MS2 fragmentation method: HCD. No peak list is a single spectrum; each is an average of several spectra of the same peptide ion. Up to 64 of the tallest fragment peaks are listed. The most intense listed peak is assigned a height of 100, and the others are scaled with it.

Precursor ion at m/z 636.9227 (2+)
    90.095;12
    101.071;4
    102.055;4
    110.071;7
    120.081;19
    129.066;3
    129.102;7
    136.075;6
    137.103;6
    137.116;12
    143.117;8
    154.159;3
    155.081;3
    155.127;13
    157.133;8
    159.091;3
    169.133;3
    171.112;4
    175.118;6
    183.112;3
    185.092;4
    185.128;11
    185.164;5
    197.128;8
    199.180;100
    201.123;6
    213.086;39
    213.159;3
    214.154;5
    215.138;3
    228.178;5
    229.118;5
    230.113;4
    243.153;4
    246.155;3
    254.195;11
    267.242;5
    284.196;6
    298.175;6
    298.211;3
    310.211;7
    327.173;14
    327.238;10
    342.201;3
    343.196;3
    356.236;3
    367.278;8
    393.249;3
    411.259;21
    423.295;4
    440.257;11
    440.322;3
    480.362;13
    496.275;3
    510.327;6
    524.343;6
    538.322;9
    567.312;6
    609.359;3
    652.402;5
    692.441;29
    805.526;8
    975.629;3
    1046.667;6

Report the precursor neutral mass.
In daltons, 1271.831, from (m/z − 1.00728) × 2.

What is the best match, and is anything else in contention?
LIAGILPDLLVK[Label:13C(6)15N(2)]
Estimated confidence: near certain

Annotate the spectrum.
137.116 = y1-H2O | 155.127 = y1 | 199.180 = a2 | 254.195 = y2 | 284.196 = internal GIL | 298.211 = b3 | 342.201 = internal DLL | 367.278 = y3 | 480.362 = y4 | 538.322 = internal PDLLV | 692.441 = y6 | 805.526 = y7 | 975.629 = y9 | 1046.667 = y10

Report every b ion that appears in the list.
b3.

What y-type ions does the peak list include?
y1, y2, y3, y4, y6, y7, y9 and y10.

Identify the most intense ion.
For m/z 199.180, the assignment is a2: the first 2 residues (LI), charge 1+, minus CO.